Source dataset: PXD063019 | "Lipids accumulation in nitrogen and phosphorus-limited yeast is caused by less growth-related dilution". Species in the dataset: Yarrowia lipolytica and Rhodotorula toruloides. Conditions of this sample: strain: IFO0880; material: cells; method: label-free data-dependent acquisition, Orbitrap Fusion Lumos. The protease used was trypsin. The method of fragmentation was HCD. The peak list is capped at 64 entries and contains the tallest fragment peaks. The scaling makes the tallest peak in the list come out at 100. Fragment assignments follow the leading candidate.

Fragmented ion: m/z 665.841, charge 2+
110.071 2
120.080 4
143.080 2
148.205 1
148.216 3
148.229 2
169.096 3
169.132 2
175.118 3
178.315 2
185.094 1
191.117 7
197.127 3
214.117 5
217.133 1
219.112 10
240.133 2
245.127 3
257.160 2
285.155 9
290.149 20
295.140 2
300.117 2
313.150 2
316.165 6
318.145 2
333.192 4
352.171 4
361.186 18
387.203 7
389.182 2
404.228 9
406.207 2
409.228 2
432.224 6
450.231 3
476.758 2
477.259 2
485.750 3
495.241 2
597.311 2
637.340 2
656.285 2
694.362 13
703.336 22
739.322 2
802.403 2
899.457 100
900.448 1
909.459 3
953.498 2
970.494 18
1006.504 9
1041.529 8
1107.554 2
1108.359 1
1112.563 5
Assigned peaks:
imm F 120.080
int(AA) 143.080
int(AP) 169.096
int(PV-28) 169.132
y1 175.118
a2 191.117
int(PV) 197.127
int(AAA) 214.117
b2 219.112
int(AAP) 240.133
y2-17 245.127
b3 290.149
a4 333.192
y7^2 352.171
b4 361.186
a5 404.228
y4 406.207
b5 432.224
y9^2 450.231
y10^2 485.750
y7 703.336
y8 802.403
y9 899.457
y10 970.494
y11 1041.529
y12 1112.563
Best candidate: AFAAAPVPAESGSR
Estimated probability: 99%
PTMs: none
Theoretical neutral mass: 1329.6677 Da
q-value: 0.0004
Neutral mass: 1329.667 Da